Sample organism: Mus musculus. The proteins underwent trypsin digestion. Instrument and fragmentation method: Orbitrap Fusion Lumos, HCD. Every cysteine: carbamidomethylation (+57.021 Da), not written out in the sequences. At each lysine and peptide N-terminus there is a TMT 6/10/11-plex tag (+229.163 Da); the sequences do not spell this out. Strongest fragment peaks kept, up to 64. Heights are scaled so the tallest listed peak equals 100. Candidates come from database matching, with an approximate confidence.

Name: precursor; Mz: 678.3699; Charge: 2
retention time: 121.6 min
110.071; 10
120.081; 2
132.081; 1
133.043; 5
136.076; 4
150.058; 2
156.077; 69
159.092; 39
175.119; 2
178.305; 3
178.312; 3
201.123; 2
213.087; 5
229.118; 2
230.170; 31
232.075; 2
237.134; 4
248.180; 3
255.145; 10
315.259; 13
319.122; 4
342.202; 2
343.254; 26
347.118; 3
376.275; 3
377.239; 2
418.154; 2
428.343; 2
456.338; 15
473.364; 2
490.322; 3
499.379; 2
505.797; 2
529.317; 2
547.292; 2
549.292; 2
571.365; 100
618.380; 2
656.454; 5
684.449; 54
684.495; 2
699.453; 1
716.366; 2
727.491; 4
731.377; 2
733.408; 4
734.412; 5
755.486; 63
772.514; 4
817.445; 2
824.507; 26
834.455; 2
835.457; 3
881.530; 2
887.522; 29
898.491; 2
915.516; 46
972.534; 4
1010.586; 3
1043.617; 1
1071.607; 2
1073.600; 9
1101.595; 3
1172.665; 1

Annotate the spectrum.
* 110.071 = imm(H)
* 133.043 = imm(C(cam))
* 156.077 = y1
* 159.092 = imm(W)
* 201.123 = int. LD-CO
* 229.118 = int. LD
* 230.170 = tag ion
* 232.075 = int. AC
* 237.134 = y2-H2O
* 255.145 = y2
* 315.259 = a1
* 319.122 = int. CW-CO
* 342.202 = int. LDI
* 343.254 = b1
* 347.118 = int. CW
* 418.154 = int. ACW
* 428.343 = a2
* 456.338 = b2
* 571.365 = b3
* 656.454 = a4
* 684.449 = b4
* 727.491 = a5
* 755.486 = b5
* 887.522 = a6
* 915.516 = b6
* 1073.600 = a7
* 1101.595 = b7

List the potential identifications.
1) ILDIACWVH | 99%

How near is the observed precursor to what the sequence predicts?
The computed m/z is 678.3708; the error is therefore -1.3 ppm.

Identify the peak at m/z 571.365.
The peak at m/z 571.365 is b3: the first 3 residues (ILD), charge 1+.